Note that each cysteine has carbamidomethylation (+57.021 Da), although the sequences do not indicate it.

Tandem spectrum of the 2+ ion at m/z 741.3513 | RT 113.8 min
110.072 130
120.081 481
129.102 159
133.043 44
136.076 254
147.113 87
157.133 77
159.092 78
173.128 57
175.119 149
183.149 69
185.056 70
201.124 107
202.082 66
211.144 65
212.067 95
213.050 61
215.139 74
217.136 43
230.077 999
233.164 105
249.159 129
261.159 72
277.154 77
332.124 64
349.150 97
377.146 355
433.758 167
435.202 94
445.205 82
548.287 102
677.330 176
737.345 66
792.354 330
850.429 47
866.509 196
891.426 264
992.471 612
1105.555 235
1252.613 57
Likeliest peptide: DNFLTVDEIMER
Estimated confidence: confident
Also possible: nothing close
Precursor error: +0.8 ppm
Matched intensity: 71%
Bond coverage: 9 of 11
Assignments:
110.072 130 ?
120.081 481 immonium F
129.102 159 ?
133.043 44 ?
136.076 254 ?
147.113 87 ?
157.133 77 ?
159.092 78 ?
173.128 57 internal TV-CO
175.119 149 y1
183.149 69 ?
185.056 70 ?
201.124 107 internal TV
202.082 66 a2
211.144 65 ?
212.067 95 b2-H2O
213.050 61 b2-NH3
215.139 74 internal LT
217.136 43 ?
230.077 999 b2
233.164 105 internal FL-CO
249.159 129 ?
261.159 72 internal FL
277.154 77 ?
332.124 64 ?
349.150 97 a3
377.146 355 b3
433.758 167 ?
435.202 94 y3
445.205 82 ?
548.287 102 y4
677.330 176 y5
737.345 66 ?
792.354 330 y6
850.429 47 ?
866.509 196 ?
891.426 264 y7
992.471 612 y8
1105.555 235 y9
1252.613 57 y10

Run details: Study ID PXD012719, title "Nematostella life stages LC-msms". The sample derives from Nematostella vectensis. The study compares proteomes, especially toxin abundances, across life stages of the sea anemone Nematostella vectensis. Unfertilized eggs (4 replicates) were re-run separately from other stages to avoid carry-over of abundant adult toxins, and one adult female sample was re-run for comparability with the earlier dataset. Digestion: trypsin. Tandem mass spectra were obtained on Q Exactive by means of HCD fragmentation.